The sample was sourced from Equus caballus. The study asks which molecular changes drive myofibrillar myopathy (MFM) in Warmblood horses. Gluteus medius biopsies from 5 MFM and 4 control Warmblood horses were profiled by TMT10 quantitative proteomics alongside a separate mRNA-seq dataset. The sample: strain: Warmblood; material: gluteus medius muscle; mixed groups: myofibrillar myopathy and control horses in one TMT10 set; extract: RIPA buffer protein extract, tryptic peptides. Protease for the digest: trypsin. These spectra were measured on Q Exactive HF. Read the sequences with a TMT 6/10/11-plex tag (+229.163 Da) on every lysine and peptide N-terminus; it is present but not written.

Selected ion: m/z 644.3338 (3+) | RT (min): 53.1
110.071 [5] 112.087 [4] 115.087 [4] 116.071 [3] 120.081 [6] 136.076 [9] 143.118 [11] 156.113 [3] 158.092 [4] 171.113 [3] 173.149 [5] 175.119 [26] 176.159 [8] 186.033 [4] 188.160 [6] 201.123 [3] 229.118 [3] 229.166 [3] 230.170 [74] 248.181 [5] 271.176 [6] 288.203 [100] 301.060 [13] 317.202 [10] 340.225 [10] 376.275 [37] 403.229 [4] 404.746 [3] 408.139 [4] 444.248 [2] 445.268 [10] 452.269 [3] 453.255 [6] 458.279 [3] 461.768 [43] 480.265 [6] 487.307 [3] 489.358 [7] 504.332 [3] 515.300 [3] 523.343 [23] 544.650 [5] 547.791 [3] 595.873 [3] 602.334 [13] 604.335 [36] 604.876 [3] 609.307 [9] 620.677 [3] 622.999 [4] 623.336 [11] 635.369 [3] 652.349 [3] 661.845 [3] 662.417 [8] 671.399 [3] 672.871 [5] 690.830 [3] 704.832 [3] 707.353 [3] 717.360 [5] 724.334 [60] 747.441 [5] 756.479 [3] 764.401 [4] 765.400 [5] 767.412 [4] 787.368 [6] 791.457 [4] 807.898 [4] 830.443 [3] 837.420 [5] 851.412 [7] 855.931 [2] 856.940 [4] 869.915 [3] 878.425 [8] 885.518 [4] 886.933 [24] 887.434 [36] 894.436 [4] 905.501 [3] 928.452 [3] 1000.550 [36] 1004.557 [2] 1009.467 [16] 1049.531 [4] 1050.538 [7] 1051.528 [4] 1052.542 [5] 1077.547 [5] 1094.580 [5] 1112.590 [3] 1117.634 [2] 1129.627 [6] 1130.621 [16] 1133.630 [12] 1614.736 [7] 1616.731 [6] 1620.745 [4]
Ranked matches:
- SYEDIGDNERFK | high, 99%
PTMs: only the fixed ones | Elemental formula: C79[13C]8H133N19[15N]2O28 | Calculated monoisotopic mass: 1929.9838 Da | Error: -2.2 ppm | Share of listed intensity explained: 43% | Cleavages seen: 11 of 11 | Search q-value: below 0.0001 | Source protein: Myomesin 2 (MYOM2, F7AS17) | Species: Equus caballus | Precursor neutral mass: 1929.980 Da | Stretches of unproven order: none
Fragment assignments: {"y1": 376.275, "y2": 523.343, "y3^2+": 340.225, "y4^2+": 404.746, "y5^2+": 461.768, "y7": 1094.580, "y7^2+": 547.791, "y8^2+": 604.335, "y9^2+": 661.845, "y11^2+": 807.898, "b1": 317.202, "b2": 480.265, "b3": 609.307, "b4": 724.334, "b5": 837.420, "b6": 894.436, "b7": 1009.467, "b10^2+": 704.832, "y3-NH3": 662.417, "y4-NH3": 791.457, "y5-NH3": 905.501, "y5-NH3^2+": 453.255, "y7-NH3": 1077.547, "y10-H2O^2+": 717.360, "a2": 452.269, "int(YED)": 408.139, "immonium R-NH3": 112.087, "immonium F": 120.081, "immonium Y": 136.076, "tag ion": 230.170}